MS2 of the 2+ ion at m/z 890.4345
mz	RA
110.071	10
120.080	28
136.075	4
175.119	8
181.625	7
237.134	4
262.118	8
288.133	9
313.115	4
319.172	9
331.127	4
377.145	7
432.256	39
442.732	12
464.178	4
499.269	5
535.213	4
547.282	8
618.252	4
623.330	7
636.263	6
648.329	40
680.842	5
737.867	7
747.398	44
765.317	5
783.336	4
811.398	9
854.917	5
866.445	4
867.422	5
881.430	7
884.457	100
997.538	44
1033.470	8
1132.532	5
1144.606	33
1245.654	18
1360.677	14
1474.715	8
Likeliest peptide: ASFNDTFIHVTDLSGR - firm
Mods: none; Chemical formula: C78H118N22O26; Calculated monoisotopic mass: 1778.8588 Da; Error: -2.4 ppm; Intensity explained: 98%; Bonds covered: 14 of 15; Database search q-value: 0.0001; Cleavage: one end was not made by the enzyme; Stretches of unproven order: S14-G15
Fragment annotation:
y1+	175.119
y3+	319.172
y4+	432.256
y5+	547.282
y6+	648.329
y7+	747.398
y8+	884.457
y8++	442.732
y9+	997.538
y9++	499.269
y10+	1144.606
y11+	1245.654
y11++	623.330
y12+	1360.677
y12++	680.842
y13+	1474.715
y13++	737.867
y14++	811.398
y15++	854.917
b5+	535.213
b6+	636.263
b7+	783.336
b9+	1033.470
b10+	1132.532
y8-H2O+	866.445
y8-NH3+	867.422
b3-H2O+	288.133
b6-H2O+	618.252
b7-H2O+	765.317
parent-H2O++	881.430
HV internal	237.134
FN internal	262.118
NDT-H2O internal	313.115
NDT internal	331.127
FND internal	377.145
SFND internal	464.178
imm(H)	110.071
imm(F)	120.080

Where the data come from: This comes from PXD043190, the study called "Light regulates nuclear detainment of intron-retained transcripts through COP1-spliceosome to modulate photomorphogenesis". Sample organism: Arabidopsis thaliana. The proteins underwent trypsin digestion. Spectra from Orbitrap Fusion, fragmentation method HCD.